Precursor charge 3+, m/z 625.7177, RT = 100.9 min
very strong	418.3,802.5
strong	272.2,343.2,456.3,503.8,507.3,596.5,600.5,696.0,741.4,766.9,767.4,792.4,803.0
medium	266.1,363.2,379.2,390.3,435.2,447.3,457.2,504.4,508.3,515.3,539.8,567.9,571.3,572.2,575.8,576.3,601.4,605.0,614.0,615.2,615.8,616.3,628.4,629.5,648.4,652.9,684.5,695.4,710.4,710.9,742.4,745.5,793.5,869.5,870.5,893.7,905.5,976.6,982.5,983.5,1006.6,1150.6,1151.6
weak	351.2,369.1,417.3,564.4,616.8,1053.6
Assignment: [TMTpro]-LPIPPALQGLDLAPR
P(correct): 99%
Next best: none
Modified residues: a TMTpro tag on the N-terminus | Calculated mass: 1874.1314 Da | Cleavages seen: 13 of 14 | Protein: Transcriptional regulator, MarR family (KY5_1099, A0A291Q3P2) | Precursor neutral mass: 1874.131 Da | Residues the ladder does not order: P14-R15
What each peak is: 272.2 y2 | 343.2 y3 | 390.3 a1 | 418.3 b1 | 435.2 y8^2+ | 447.3 b6^2+ | 456.3 y4 | 457.2 y4 isotope | 503.8 b7^2+ | 515.3 b2 | 567.9 b8^2+ | 571.3 y5 | 572.2 y5 isotope | 575.8 y11^2+ | 596.5 b9^2+ | 600.5 a3 | 615.8 y12-NH3^2+ or y12-H2O^2+ | 628.4 b3 | 652.9 b10^2+ | 684.5 y6 | 710.4 b11^2+ | 741.4 y7 | 742.4 y7 isotope | 766.9 b12^2+ | 802.5 b13^2+ | 869.5 y8 | 870.5 y8 isotope | 893.7 b6 | 982.5 y9 | 983.5 y9 isotope | 1006.6 b7 | 1053.6 y10 | 1150.6 y11 | 1151.6 y11 isotope

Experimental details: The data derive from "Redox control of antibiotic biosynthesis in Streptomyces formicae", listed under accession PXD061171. This sample is of Streptomyces formicae origin. Experimental condition: material: whole-cell biomass; medium: SFM agar; time: 5 days growth. The proteins were cleaved with trypsin. The instrument in this experiment was Orbitrap Eclipse; ions were fragmented by CID. Fragments were measured at unit resolution, so match them within 0.5 m/z.